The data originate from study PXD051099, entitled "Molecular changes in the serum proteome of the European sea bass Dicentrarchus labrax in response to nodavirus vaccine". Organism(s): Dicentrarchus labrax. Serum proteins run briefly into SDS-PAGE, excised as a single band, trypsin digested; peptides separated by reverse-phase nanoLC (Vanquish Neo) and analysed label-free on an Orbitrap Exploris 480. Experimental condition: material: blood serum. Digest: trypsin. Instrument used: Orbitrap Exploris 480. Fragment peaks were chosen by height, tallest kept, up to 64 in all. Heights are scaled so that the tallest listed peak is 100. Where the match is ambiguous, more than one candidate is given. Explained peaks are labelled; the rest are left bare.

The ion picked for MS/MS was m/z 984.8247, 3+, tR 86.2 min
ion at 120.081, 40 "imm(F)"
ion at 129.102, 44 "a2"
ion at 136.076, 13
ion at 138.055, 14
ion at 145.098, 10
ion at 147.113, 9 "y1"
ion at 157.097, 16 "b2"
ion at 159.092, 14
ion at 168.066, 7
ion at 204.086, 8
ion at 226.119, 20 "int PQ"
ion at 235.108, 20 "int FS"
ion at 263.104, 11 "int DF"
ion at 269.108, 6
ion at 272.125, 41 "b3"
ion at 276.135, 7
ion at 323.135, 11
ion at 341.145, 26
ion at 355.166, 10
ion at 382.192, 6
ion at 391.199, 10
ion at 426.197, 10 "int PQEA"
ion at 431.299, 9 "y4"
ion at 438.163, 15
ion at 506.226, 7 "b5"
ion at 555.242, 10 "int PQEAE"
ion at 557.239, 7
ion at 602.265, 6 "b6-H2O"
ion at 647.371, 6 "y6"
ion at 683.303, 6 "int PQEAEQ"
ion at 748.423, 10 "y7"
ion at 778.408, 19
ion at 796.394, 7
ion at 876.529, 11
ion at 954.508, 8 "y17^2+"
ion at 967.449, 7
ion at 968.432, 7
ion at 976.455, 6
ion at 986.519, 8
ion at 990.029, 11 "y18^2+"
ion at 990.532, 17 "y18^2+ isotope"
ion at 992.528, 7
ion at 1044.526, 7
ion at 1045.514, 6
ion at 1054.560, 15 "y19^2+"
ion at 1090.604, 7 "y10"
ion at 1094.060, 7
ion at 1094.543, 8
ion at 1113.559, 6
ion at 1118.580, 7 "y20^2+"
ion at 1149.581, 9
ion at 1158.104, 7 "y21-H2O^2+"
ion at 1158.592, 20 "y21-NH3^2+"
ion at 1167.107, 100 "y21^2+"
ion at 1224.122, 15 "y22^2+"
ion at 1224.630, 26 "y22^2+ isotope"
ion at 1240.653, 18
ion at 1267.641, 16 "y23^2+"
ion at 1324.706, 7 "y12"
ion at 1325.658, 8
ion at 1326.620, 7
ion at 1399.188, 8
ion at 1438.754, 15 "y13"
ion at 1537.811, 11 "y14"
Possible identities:
#1 GVDFSNPQEAEQLVNSFVDKTSEGKVK - 99%
Molecular formula: C128H202N34O46; Theoretical neutral mass: 2951.4512 Da; Error: +0.3 ppm; Matched intensity: 63%; Measured neutral mass: 2951.452 Da; Residues whose order the peaks leave open: G1-V2, E11-L13, S16-F17, V18-K20, S22-E23, G24-V26